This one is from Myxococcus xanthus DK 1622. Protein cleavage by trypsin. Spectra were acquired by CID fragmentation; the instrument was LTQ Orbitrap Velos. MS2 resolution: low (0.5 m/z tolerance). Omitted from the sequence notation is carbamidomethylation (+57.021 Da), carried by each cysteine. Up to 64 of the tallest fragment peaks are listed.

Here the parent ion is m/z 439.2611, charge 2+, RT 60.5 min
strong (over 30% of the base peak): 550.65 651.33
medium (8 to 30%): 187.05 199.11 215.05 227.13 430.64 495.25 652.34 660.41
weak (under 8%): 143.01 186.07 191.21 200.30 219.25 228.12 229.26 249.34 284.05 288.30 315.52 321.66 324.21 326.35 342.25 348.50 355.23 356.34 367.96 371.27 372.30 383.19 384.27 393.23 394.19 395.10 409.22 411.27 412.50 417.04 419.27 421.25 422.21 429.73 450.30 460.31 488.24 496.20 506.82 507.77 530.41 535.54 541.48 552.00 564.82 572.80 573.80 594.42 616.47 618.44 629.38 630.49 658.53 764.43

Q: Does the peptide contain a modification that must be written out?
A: No reportable modification.

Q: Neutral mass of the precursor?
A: By the relation M = (m/z − 1.00728) × 2, M is 876.508 Da.

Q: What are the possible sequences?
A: IIGVFGSGK - very strong

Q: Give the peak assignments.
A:
y_7: 651.33
a_2: 199.11
y_7 M+1: 652.34
b_2: 227.13
y_2-NH3: 187.05
y_5: 495.25
b_4: 383.19
a_4: 355.23
y_8: 764.43
y_5 M+1: 496.20
b_4 M+1: 384.27

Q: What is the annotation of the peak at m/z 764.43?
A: The signal at m/z 764.43 is annotated y_8: the last 8 residues (IGVFGSGK), charge 1+.

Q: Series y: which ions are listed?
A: y5, y7 and y8.

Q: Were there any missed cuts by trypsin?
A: None present.